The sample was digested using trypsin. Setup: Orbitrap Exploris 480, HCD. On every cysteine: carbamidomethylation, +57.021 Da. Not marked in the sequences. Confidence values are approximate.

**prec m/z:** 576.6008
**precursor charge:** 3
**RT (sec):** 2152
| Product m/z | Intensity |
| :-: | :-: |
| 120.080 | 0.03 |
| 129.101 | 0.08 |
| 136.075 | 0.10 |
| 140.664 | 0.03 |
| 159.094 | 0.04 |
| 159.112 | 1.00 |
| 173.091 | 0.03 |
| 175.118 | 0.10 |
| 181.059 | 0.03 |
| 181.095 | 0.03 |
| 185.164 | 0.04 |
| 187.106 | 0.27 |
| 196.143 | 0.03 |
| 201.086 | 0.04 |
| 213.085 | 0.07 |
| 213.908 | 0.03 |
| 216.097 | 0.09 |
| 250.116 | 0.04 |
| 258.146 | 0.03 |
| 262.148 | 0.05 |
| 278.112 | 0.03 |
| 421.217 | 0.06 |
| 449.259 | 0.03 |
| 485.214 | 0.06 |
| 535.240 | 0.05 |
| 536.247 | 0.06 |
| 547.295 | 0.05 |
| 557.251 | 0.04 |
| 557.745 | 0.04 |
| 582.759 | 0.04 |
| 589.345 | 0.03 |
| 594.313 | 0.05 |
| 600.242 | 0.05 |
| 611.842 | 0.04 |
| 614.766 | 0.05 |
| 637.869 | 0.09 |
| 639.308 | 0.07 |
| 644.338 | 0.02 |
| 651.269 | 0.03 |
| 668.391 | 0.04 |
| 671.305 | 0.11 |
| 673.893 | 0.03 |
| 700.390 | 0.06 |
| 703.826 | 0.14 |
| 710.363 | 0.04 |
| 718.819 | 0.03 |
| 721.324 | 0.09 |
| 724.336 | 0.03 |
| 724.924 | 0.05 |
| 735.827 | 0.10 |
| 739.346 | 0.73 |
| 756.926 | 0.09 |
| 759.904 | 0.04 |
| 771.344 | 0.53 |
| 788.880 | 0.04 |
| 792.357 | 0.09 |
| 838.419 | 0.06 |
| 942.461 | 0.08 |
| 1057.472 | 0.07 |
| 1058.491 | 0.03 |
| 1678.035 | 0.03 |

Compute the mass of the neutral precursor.
1726.781 Da, calculated as (m/z − 1.00728) × 3.

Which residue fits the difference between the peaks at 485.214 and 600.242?
The gap amounts to 115.028; the matching residue is aspartate (D) at residue mass 115.027.

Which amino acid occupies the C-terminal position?
Arginine, written R.

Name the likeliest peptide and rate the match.
SVAELDRELDDYM[Oxidation]R (confidence 0.99)

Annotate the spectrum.
y1 = 175.118, y3 = 485.214, y4 = 600.242, y8^2+ = 557.251, y9^2+ = 614.766, y10^2+ = 671.305, y11^2+ = 735.827, y12^2+ = 771.344, b2 = 187.106, b3 = 258.146, b12^2+ = 703.826, y3-CH4SO = 421.217, y4-CH4SO = 536.247, y5-CH4SO = 651.269, y10-CH4SO^2+ = 639.308, y12-CH4SO^2+ = 739.346, a2 = 159.112, AE-CO internal = 173.091, AE internal = 201.086, imm. Y = 136.075

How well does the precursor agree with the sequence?
The m/z should be 576.6017 in theory, so the error is -1.5 ppm.

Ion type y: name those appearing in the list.
y1, y3, y4, y8, y9, y10, y11 and y12.

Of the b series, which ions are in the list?
b2, b3 and b12.

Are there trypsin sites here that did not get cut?
Yes: after R7 (1 in all).